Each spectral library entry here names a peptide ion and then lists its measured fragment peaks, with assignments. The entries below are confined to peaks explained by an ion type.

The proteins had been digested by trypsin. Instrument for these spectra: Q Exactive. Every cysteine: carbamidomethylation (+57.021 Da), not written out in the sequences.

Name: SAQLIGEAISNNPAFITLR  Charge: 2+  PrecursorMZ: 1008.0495
m/z 169.098, rel 35, assignment PA internal
m/z 171.113, rel 29, assignment IG internal
m/z 175.119, rel 112, assignment y1
m/z 197.129, rel 30, assignment IT-H2O internal
m/z 201.124, rel 43, assignment IS internal
m/z 212.102, rel 26, assignment NP internal
m/z 214.155, rel 27, assignment QL-CO internal
m/z 215.138, rel 32, assignment IT internal
m/z 242.149, rel 55, assignment QL internal
m/z 258.108, rel 40, assignment GEA internal
m/z 270.109, rel 31, assignment b3-NH3
m/z 287.135, rel 277, assignment b3
m/z 288.204, rel 42, assignment y2
m/z 300.156, rel 24, assignment IGE internal
m/z 371.192, rel 48, assignment IGEA internal
m/z 372.224, rel 69, assignment y3-NH3
m/z 382.208, rel 55, assignment b4-H2O
m/z 389.251, rel 124, assignment y3
m/z 400.219, rel 323, assignment b4
m/z 495.293, rel 29, assignment b5-H2O
m/z 502.335, rel 83, assignment y4
m/z 513.305, rel 74, assignment b5
m/z 649.404, rel 41, assignment y5
m/z 681.358, rel 32, assignment b7-H2O
m/z 699.367, rel 35, assignment b7
m/z 703.410, rel 25, assignment y6-NH3
m/z 752.393, rel 29, assignment b8-H2O
m/z 770.404, rel 78, assignment b8
m/z 800.463, rel 21, assignment y7-NH3
m/z 817.494, rel 220, assignment y7
m/z 865.475, rel 30, assignment b9-H2O
m/z 931.537, rel 123, assignment y8
m/z 1045.576, rel 175, assignment y9
m/z 1132.611, rel 656, assignment y10
m/z 1245.698, rel 373, assignment y11
m/z 1316.735, rel 354, assignment y12
m/z 1427.759, rel 29, assignment y13-H2O
m/z 1445.777, rel 168, assignment y13
m/z 1484.775, rel 96, assignment y14-H2O
m/z 1502.797, rel 999, assignment y14
m/z 1615.886, rel 234, assignment y15
m/z 1728.963, rel 49, assignment y16
P(correct): 99%

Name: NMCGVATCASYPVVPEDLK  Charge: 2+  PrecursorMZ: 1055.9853
m/z 147.113, rel 30, assignment y1
m/z 173.092, rel 15, assignment AT internal
m/z 197.129, rel 50, assignment PV internal
m/z 218.060, rel 61, assignment CG internal
m/z 218.096, rel 38, assignment a2
m/z 228.135, rel 14, assignment GVA internal
m/z 232.074, rel 20, assignment CA internal
m/z 246.091, rel 62, assignment b2
m/z 260.196, rel 58, assignment y2
m/z 296.197, rel 37, assignment PVV internal
m/z 317.128, rel 83, assignment CGV internal
m/z 342.129, rel 226, assignment PED internal
m/z 375.223, rel 93, assignment y3
m/z 388.165, rel 23, assignment CGVA internal
m/z 406.122, rel 98, assignment b3
m/z 441.196, rel 23, assignment VPED internal
m/z 448.166, rel 22, assignment MCGV internal
m/z 455.214, rel 108, assignment PEDL internal
m/z 463.142, rel 58, assignment b4
m/z 504.266, rel 22, assignment y4
m/z 534.217, rel 41, assignment a5
m/z 545.185, rel 34, assignment b5-NH3
m/z 562.211, rel 58, assignment b5
m/z 583.307, rel 53, assignment y5-H2O
m/z 601.319, rel 999, assignment y5
m/z 616.221, rel 41, assignment b6-NH3
m/z 633.245, rel 40, assignment b6
m/z 637.320, rel 52, assignment PVVPED internal
m/z 700.387, rel 178, assignment y6
m/z 734.297, rel 30, assignment b7
m/z 896.507, rel 459, assignment y8
m/z 947.351, rel 21, assignment b9-H2O
m/z 1059.570, rel 68, assignment y9
m/z 1146.604, rel 91, assignment y10
m/z 1217.643, rel 59, assignment y11
m/z 1377.675, rel 73, assignment y12
m/z 1478.725, rel 84, assignment y13
m/z 1549.754, rel 157, assignment y14
P(correct): 99%

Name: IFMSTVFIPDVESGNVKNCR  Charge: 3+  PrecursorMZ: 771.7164
m/z 213.087, rel 62, assignment PD internal
m/z 219.080, rel 11, assignment MS internal
m/z 219.149, rel 22, assignment VF-CO internal
m/z 233.165, rel 181, assignment a2
m/z 247.145, rel 37, assignment VF internal
m/z 251.122, rel 18, assignment FM-CO internal
m/z 261.160, rel 131, assignment b2
m/z 270.145, rel 43, assignment STV-H2O internal
m/z 279.117, rel 12, assignment FM internal
m/z 288.156, rel 24, assignment STV internal
m/z 312.157, rel 30, assignment PDV internal
m/z 326.170, rel 16, assignment IPD internal
m/z 330.182, rel 12, assignment TVF-H2O internal
m/z 348.192, rel 30, assignment TVF internal
m/z 360.228, rel 18, assignment VFI internal
m/z 392.200, rel 12, assignment b3
m/z 431.175, rel 11, assignment DVES internal
m/z 435.224, rel 33, assignment STVF internal
m/z 441.199, rel 28, assignment PDVE internal
m/z 449.191, rel 31, assignment y3
m/z 577.288, rel 31, assignment y4
m/z 676.357, rel 16, assignment y5
m/z 790.397, rel 15, assignment y6
m/z 847.420, rel 54, assignment y7
m/z 917.425, rel 19, assignment y8-NH3
m/z 934.446, rel 108, assignment y8
m/z 1045.478, rel 15, assignment y9-H2O
m/z 1063.496, rel 118, assignment y9
m/z 1162.565, rel 151, assignment y10
m/z 1277.590, rel 66, assignment y11
m/z 1356.621, rel 41, assignment y12-H2O
m/z 1374.644, rel 999, assignment y12
m/z 1487.728, rel 98, assignment y13
m/z 1634.797, rel 64, assignment y14
m/z 1733.866, rel 12, assignment y15
P(correct): 99%

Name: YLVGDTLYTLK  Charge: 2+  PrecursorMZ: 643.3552
m/z 136.075, rel 999, assignment Y immonium
m/z 147.113, rel 85, assignment y1
m/z 249.160, rel 896, assignment a2
m/z 260.196, rel 34, assignment y2
m/z 270.181, rel 35, assignment LVG internal
m/z 274.103, rel 33, assignment GDT internal
m/z 277.155, rel 375, assignment b2
m/z 378.203, rel 36, assignment TLY internal
m/z 524.309, rel 149, assignment y4
m/z 637.392, rel 53, assignment y5
m/z 738.440, rel 128, assignment y6
m/z 853.465, rel 77, assignment y7
m/z 892.478, rel 36, assignment y8-H2O
m/z 910.488, rel 585, assignment y8
m/z 991.545, rel 59, assignment y9-H2O
m/z 1009.557, rel 717, assignment y9
m/z 1122.640, rel 77, assignment y10
P(correct): 99%

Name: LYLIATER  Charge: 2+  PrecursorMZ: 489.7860
m/z 86.097, rel 999, assignment L/I immonium
m/z 136.075, rel 892, assignment Y immonium
m/z 158.092, rel 44, assignment y1-NH3
m/z 175.119, rel 274, assignment y1
m/z 199.180, rel 110, assignment LI-CO internal
m/z 203.104, rel 35, assignment TE-CO internal
m/z 227.176, rel 56, assignment LI internal
m/z 231.098, rel 31, assignment TE internal
m/z 249.160, rel 739, assignment a2
m/z 277.155, rel 457, assignment b2
m/z 287.136, rel 26, assignment y2-NH3
m/z 298.213, rel 18, assignment LIA internal
m/z 304.163, rel 32, assignment y2
m/z 388.182, rel 40, assignment y3-NH3
m/z 390.239, rel 54, assignment b3
m/z 405.208, rel 69, assignment y3
m/z 459.218, rel 49, assignment y4-NH3
m/z 476.247, rel 421, assignment y4
m/z 589.331, rel 375, assignment y5
m/z 702.415, rel 563, assignment y6
m/z 865.482, rel 54, assignment y7
P(correct): 99%